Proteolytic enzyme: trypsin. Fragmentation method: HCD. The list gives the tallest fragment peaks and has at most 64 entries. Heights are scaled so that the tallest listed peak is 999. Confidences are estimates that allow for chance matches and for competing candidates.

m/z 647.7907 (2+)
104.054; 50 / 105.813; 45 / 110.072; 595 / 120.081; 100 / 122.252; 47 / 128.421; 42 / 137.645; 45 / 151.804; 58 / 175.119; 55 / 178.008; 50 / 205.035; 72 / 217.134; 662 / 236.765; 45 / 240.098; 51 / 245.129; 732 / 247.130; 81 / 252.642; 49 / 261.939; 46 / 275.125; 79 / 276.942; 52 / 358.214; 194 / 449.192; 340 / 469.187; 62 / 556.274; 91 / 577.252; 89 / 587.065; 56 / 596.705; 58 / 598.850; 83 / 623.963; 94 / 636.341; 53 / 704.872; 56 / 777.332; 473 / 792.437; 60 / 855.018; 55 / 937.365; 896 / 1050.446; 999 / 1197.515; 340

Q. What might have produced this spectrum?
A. PFLC[Carbamidomethyl]EAQGC[Carbamidomethyl]GR
Estimated confidence: 0.99

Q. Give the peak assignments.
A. 120.08 -> immonium F, 175.12 -> y1, 217.13 -> a2, 245.13 -> b2, 358.21 -> b3, 449.19 -> y4, 469.19 -> y8^2, 577.25 -> y5, 777.33 -> y7, 937.37 -> y8, 1050.45 -> y9, 1197.52 -> y10